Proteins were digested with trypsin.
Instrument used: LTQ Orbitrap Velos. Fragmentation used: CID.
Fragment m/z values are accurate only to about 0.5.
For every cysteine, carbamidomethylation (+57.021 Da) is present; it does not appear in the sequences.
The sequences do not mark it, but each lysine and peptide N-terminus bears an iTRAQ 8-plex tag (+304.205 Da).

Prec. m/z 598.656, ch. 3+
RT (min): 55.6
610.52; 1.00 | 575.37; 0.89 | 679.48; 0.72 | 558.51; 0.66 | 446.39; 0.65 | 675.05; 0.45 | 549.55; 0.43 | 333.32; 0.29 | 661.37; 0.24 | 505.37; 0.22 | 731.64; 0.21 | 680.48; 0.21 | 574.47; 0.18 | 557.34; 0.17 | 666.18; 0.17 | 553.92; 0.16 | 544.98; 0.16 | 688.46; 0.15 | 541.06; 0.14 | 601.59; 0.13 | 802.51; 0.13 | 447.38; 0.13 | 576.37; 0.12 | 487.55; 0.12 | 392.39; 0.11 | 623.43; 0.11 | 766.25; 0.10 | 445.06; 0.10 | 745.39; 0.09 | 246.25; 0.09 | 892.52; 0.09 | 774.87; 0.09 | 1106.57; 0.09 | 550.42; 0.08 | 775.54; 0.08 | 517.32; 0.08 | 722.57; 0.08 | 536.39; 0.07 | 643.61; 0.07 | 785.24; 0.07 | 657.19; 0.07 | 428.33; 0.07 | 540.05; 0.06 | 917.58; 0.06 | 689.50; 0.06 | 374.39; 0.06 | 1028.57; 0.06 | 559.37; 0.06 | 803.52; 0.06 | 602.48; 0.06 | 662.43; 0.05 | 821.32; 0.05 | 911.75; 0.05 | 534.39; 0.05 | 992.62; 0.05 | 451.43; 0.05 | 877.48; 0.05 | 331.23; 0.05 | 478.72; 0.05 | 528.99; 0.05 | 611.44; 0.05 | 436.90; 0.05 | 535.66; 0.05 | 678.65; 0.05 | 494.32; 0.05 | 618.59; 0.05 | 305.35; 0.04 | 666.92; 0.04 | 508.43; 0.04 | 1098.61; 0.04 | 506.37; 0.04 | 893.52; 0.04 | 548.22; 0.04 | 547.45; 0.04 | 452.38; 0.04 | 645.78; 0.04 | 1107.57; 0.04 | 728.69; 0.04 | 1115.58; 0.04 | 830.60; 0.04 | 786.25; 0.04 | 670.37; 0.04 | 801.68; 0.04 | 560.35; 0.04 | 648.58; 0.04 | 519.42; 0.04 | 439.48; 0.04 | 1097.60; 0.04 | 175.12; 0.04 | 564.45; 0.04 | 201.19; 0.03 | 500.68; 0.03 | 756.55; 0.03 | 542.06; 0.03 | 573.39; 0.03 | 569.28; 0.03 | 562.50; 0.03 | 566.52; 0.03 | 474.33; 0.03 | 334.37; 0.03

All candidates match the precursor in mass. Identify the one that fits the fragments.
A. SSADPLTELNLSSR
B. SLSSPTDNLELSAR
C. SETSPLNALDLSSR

The answer is SLSSPTDNLELSAR, option B. b and y ions that find a matching peak: 5 for A, 18 for B and 3 for C.

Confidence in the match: 0.99
Assignments:
- 610.52: b(9)^2
- 575.37: y(5)
- 679.48: b(4)
- 558.51: y(10)^2
- 446.39: y(4)
- 675.05: b(10)^2
- 549.55: y(10)-H2O^2
- 333.32: y(3)
- 661.37: b(4)-H2O
- 505.37: b(2)
- 731.64: b(11)^2
- 680.48: b(4) M+1
- 574.47: b(3)-H2O
- 557.34: y(5)-H2O
- 666.18: b(10)-H2O^2
- 553.92: b(8)^2
- 544.98: b(8)-H2O^2
- 688.46: y(6)
- 601.59: b(9)-H2O^2 or y(11)^2
- 802.51: y(7)
- 447.38: y(4) M+1
- 576.37: y(5) M+1
- 392.39: b(1)
- 766.25: b(12)-H2O^2
- 246.25: y(2)
- 774.87: b(12)^2
- 1106.57: b(8)
- 428.33: y(4)-H2O
- 917.58: y(8)
- 689.50: y(6) M+1
- 803.52: y(7) M+1
- 662.43: b(4)-H2O M+1
- 992.62: b(7)
- 877.48: b(6)
- 506.37: b(2) M+1
- 1107.57: b(8) M+1
- 1115.58: y(10)
- 175.12: y(1)
- 564.45: a(3)